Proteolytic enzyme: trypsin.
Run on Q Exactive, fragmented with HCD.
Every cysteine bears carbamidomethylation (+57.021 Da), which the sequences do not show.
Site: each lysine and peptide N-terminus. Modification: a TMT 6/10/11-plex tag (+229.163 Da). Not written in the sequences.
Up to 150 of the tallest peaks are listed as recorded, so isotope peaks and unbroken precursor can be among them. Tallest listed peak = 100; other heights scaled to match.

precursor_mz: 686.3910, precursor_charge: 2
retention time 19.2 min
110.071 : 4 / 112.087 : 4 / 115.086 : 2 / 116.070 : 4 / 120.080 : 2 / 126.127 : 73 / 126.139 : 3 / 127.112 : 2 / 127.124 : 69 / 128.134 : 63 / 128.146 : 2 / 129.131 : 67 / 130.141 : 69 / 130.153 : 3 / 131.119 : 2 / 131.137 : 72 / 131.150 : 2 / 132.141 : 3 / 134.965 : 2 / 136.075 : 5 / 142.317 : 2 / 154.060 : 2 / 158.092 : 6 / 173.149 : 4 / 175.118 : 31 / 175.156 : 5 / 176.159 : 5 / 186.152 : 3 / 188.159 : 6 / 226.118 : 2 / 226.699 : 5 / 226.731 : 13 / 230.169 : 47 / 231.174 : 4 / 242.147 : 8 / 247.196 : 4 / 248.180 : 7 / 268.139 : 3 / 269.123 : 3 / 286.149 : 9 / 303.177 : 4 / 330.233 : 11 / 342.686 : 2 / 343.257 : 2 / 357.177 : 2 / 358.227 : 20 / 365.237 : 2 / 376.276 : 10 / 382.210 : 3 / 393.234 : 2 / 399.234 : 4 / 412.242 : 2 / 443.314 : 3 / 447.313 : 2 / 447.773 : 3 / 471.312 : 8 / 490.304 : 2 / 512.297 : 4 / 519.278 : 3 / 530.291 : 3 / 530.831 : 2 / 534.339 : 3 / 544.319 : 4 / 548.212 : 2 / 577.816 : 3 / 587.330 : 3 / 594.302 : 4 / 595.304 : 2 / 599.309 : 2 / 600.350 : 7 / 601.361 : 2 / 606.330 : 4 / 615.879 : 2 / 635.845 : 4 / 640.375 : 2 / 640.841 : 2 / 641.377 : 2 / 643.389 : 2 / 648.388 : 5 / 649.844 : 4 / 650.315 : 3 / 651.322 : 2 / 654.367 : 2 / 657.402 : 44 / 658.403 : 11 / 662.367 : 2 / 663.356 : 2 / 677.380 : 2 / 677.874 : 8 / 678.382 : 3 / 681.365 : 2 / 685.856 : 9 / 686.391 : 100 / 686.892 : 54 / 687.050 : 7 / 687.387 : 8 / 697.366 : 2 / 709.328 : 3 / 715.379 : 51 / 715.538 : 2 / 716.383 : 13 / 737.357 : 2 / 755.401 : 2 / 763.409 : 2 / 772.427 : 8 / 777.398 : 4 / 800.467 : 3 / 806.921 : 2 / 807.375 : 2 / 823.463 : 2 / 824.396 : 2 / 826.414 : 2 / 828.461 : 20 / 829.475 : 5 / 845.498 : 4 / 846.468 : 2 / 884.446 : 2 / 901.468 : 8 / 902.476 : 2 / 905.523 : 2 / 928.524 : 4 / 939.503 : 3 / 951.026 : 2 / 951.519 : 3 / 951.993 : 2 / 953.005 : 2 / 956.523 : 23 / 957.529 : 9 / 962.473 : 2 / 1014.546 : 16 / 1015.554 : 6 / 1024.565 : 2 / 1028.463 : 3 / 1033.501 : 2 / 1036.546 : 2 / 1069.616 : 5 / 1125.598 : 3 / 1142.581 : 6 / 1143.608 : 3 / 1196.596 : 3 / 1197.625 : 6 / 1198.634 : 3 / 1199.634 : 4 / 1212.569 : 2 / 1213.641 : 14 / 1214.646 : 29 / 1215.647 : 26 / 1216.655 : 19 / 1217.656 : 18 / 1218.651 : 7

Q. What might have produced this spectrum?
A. QLEDLQIQR
P(correct): 99%

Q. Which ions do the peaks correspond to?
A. immonium R-NH3 112.087 | reporter 126.127 | reporter 127.124 | reporter 128.134 | reporter 129.131 | reporter 130.141 | reporter 131.137 | reporter 131.150 | reporter M+1 132.141 | y1-NH3+ 158.092 | y1+ 175.118 | tag ion 230.169 | tag ion M+1 231.174 | int(LQ) 242.147 | y2-NH3+ 286.149 | y2+ 303.177 | a1+ 330.233 | int(DLQ) 357.177 | b1+ 358.227 | y3-NH3+ 399.234 | a2+ 443.314 | b2+ 471.312 | y4+ 544.319 | b3+ 600.350 | b3+ M+1 601.361 | y5-NH3+ 640.375 | y5-NH3+ M+1 641.377 | y5+ 657.402 | y5+ M+1 658.403 | prec-H2O++ 677.380 | prec-NH3++ 677.874 | prec-NH3++ M+1 678.382 | prec++ 686.391 | prec++ M+1 686.892 | a4+ 687.387 | b4-H2O+ 697.366 | b4+ 715.379 | b4+ M+1 716.383 | y6-NH3+ 755.401 | y6+ 772.427 | a5+ 800.467 | b5+ 828.461 | b5+ M+1 829.475 | y7-NH3+ 884.446 | y7+ 901.468 | y7+ M+1 902.476 | a6+ 928.524 | b6-NH3+ 939.503 | b6+ 956.523 | b6+ M+1 957.529 | y8+ 1014.546 | y8+ M+1 1015.554 | b7+ 1069.616

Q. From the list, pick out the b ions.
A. b1, b2, b3, b4, b5, b6 and b7.

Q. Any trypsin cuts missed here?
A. It has none.

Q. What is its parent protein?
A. Flocculation protein (DUF1296) (At3g07660, Q0WUY5), residues 358 to 366; the same sequence is also encoded elsewhere (other genes: 3).

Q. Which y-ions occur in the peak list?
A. y1, y2, y4, y5, y6, y7 and y8.